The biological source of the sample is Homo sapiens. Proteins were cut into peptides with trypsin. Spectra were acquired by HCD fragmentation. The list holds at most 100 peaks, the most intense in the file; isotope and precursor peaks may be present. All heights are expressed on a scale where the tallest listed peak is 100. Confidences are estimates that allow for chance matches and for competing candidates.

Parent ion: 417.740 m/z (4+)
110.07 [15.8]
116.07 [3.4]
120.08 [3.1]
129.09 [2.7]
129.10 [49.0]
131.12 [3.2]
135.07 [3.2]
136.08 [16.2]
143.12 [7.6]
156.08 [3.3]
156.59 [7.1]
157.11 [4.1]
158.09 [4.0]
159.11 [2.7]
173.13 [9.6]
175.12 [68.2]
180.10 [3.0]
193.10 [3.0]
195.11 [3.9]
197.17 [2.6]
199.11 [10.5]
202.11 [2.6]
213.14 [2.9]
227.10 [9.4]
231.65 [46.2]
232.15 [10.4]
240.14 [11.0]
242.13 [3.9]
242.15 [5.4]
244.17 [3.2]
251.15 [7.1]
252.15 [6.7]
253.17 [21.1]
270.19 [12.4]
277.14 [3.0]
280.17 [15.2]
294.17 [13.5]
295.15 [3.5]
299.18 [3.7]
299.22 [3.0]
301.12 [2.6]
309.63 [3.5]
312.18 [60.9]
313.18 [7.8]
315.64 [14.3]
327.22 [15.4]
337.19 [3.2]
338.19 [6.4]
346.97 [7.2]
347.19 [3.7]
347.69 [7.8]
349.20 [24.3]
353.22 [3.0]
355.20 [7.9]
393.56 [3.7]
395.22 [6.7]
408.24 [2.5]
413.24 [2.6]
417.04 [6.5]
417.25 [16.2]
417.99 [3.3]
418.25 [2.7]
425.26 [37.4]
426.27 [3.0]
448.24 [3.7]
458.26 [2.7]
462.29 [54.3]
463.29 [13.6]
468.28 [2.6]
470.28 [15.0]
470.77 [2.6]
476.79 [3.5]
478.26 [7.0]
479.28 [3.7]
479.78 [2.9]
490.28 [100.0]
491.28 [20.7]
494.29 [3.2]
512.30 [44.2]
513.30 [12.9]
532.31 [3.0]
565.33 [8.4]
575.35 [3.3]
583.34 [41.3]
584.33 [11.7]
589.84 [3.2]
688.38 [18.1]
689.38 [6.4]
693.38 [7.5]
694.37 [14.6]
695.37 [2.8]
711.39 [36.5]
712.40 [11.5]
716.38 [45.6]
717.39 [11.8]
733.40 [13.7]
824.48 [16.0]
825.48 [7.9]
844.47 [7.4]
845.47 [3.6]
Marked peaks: y1 = 175.12, y2 = 312.18, y2^2+ = 156.59, y3 = 425.26, y3^2+ = 213.14, y4 = 512.30, y5 = 583.34, y5^3+ = 195.11, y6 = 711.39, y7 = 824.48, y8^2+ = 476.79, y10^2+ = 589.84, y10^3+ = 393.56, b2 = 270.19, b3 = 327.22, b4 = 490.28, b5^2+ = 294.17, b6 = 716.38, b7 = 844.47, b8^2+ = 479.28, y1-H2O = 157.11, y1-NH3 = 158.09, y2-NH3 = 295.15, y3-NH3 = 408.24, y4-H2O = 494.29, y5-H2O = 565.33, y6-H2O = 693.38, y6-NH3 = 694.37, y6-H2O^2+ = 347.19, y6-NH3^2+ = 347.69, y9-H2O^2+ = 532.31, b2-NH3 = 253.17, b8-H2O^2+ = 470.28, a3 = 299.22, a4 = 462.29, a6 = 688.38, prec-H2O^4+ = 413.24, int. PE-CO = 199.11, int. PE = 227.10, int. IQ = 242.15, int. LH = 251.15, int. PEK-H2O = 337.19, int. SLH = 338.19, int. PEK = 355.20, int. PEKI = 468.28, imm(H) = 110.07, imm(Y) = 136.08, y2 M+1 = 313.18, y3 M+1 = 426.27, a4 M+1 = 463.29, b8-H2O^2+ M+1 = 470.77, b8^2+ M+1 = 479.78, b4 M+1 = 491.28, y4 M+1 = 513.30, y5 M+1 = 584.33, a6 M+1 = 689.38, y6-NH3 M+1 = 695.37, y6 M+1 = 712.40, b6 M+1 = 717.39, y7 M+1 = 825.48, b7 M+1 = 845.47
Sequences that fit:
- IRGYPEKIQASLHR (0.99)
Formula: C74H122N24O20; Monoisotopic mass: 1666.9267 Da; Explained intensity: 74%; Bond coverage: 12 of 13; Source protein: Protein ecdysoneless homolog (ECD, O95905); Residues: 195-208; Species: Homo sapiens; Observed mass: 1666.931 Da; Stretches of unproven order: I1-R2